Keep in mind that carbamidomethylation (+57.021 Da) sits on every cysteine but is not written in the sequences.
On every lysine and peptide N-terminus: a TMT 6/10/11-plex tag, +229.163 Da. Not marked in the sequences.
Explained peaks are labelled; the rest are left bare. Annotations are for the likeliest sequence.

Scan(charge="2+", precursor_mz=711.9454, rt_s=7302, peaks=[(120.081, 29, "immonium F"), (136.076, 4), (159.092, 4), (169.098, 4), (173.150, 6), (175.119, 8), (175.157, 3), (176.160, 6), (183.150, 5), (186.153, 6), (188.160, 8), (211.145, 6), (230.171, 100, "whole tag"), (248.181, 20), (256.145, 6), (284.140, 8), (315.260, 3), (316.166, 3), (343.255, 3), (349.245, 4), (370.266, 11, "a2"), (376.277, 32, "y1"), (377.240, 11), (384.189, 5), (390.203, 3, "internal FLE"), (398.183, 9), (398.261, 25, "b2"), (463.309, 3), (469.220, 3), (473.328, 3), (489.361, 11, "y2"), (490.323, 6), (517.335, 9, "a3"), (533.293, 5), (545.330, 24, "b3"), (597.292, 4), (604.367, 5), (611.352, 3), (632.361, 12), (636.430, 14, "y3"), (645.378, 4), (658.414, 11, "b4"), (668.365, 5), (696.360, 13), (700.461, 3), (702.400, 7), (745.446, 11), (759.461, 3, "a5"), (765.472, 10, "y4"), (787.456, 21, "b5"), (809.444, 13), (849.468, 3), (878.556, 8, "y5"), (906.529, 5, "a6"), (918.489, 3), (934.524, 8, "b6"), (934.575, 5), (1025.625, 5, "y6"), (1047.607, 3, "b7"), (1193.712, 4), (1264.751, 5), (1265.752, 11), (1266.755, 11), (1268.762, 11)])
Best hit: PAFLEFLK [0.99]
Chemical formula: C65[13C]8H113N11[15N]2O15 | Precursor error: +5.2 ppm | Cleavages seen: 6 of 7 | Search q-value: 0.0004 | Neutral mass: 1421.876 Da | Order not shown by the fragments: P1-A2

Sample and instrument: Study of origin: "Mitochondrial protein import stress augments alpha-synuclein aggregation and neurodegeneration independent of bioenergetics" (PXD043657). The biological source of the sample is Mus musculus. Conditions of this sample: material: spinal cord, Triton X-100 insoluble fraction; extract: 0.5% Triton X-100 insoluble fraction. Protein digestion was performed with trypsin. The experiment used Orbitrap Fusion Lumos as its mass spectrometer.